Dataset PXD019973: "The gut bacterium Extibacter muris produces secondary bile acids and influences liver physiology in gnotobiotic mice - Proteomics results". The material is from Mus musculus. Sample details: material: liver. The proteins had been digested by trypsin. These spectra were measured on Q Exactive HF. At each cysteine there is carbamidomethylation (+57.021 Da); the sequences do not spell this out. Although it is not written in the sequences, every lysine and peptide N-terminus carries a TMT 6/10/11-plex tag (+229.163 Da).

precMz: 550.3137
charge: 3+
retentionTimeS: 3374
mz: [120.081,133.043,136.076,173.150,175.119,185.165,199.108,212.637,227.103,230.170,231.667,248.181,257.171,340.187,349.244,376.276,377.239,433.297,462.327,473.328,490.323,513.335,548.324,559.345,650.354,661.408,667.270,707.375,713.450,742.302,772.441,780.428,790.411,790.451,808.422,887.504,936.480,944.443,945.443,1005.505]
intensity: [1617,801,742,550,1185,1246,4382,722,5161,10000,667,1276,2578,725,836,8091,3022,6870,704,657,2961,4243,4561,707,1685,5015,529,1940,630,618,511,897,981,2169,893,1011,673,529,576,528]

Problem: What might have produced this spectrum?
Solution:
#1 FICGTQSIHK (high)

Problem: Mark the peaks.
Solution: 120.08: immonium F | 133.04: immonium C(cam) | 230.17: intact tag | 257.17: y2++ | 349.24: a1 | 376.28: y1 | 377.24: b1 | 462.33: a2 | 490.32: b2 | 513.34: y2 | 650.35: b3 | 707.38: b4 | 713.45: y4 | 780.43: a5 | 790.41: b5-H2O | 808.42: b5 | 936.48: b6 | 1005.51: b7-H2O

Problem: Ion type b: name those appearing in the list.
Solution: b1, b2, b3, b4, b5 and b6.

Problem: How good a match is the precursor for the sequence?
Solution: Calculated m/z 550.3130 implies an error of +1.2 ppm.